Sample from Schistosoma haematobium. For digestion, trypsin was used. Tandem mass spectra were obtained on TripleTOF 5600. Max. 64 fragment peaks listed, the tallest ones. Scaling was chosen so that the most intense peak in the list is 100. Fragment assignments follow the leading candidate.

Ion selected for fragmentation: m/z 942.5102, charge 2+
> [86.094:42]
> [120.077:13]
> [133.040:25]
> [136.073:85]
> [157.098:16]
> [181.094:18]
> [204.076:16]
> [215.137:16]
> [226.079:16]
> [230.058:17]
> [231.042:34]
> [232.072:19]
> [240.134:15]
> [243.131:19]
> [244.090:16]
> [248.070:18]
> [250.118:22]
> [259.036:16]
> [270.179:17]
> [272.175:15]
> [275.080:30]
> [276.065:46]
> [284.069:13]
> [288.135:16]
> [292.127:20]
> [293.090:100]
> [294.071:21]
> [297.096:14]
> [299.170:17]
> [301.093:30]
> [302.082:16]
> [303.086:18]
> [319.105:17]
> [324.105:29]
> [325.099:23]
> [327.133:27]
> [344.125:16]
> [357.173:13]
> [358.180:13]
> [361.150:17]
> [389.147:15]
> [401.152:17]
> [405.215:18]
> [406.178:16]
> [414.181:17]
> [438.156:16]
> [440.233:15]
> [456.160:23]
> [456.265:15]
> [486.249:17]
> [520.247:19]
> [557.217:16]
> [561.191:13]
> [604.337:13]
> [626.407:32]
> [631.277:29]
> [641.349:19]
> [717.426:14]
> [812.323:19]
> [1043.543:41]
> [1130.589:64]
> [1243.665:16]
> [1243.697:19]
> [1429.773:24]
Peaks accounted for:
604.337 y5
717.426 y6
1043.543 y9
1130.589 y10
1243.665 y11
1429.773 y12
157.098 b2
270.179 b3
641.349 b6
86.094 imm(L/I)
Proposed sequence: GVLGQWISPNDLNTEIK (prob. 90%)
Calculated monoisotopic mass: 1882.9789 Da | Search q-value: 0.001 | Source protein: phosphoenolpyruvate carboxykinase (GTP) (PCK1, A0A095BVS7) | Taxon: Schistosoma haematobium